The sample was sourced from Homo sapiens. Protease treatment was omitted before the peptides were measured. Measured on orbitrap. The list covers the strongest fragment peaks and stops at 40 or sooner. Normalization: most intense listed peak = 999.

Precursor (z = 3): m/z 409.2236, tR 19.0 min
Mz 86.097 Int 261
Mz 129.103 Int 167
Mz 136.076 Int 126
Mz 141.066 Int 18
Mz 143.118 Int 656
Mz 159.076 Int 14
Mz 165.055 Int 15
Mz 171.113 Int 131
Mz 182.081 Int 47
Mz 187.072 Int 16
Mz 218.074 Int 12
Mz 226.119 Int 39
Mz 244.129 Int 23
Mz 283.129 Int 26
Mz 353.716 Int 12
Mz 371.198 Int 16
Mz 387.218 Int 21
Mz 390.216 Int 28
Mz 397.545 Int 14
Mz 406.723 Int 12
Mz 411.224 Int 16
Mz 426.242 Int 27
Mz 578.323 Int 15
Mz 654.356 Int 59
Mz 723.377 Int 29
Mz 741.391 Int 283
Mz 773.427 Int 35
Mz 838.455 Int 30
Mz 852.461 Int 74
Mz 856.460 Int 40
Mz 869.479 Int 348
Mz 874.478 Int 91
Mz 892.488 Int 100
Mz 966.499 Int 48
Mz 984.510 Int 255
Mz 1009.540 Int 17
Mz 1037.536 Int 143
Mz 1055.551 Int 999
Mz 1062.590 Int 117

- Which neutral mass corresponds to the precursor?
  Multiplying (m/z − 1.00728) by 3 gives a neutral mass of 1224.649 Da.

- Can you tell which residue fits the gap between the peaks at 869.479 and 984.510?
  Subtraction gives 115.031, which matches the residue mass of aspartate (D) (115.027).

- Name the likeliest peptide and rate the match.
  GLADKSSRKTY
Posterior probability: 99%

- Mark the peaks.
  imm(L/I) 86.10
imm(Y) 136.08
a2 143.12
internal AD-CO 159.08
b2 171.11
y1 182.08
internal AD 187.07
internal DK 244.13
y2 283.13
y6++ 371.20
y10+++ 390.22
y3 411.22
y7-H2O++ 426.24
y5 654.36
y6-H2O 723.38
y6 741.39
y7-NH3 852.46
y7 869.48
y8-H2O 966.50
y8 984.51
y9-H2O 1037.54
y9 1055.55